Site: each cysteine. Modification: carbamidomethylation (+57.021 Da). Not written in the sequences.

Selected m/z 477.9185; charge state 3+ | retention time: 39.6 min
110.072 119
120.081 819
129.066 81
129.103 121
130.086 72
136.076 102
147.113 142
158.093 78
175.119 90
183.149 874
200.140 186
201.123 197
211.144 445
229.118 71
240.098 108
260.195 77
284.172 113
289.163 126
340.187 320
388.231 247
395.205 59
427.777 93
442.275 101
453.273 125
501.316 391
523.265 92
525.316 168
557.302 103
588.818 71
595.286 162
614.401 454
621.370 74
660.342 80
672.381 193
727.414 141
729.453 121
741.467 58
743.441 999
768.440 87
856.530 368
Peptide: QQLQDFFLQHK - 0.90
Modifications: none; Chemical formula: C66H98N18O18; Calculated mass: 1430.7306 Da; Precursor error: +2.1 ppm; Matched intensity: 26%; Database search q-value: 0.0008; Measured neutral mass: 1430.734 Da
Peak identities:
- immonium H, 110.072
- immonium F, 120.081
- y1-H2O, 129.103
- y1-NH3, 130.086
- y1, 147.113
- b2-NH3, 240.098
- y2, 284.172
- y3-NH3, 395.205
- y8-NH3++, 523.265
- y4, 525.316
- b5-H2O, 595.286
- y5, 672.381

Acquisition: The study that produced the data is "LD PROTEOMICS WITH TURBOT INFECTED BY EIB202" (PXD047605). Source species: Scophthalmus maximus. The sample: material: liver lipid droplets; time: 48 hours post-injection; treatment: PBS injection (control). Digestion of the proteins employed trypsin. Tandem mass spectra were obtained on Q Exactive HF by means of HCD fragmentation.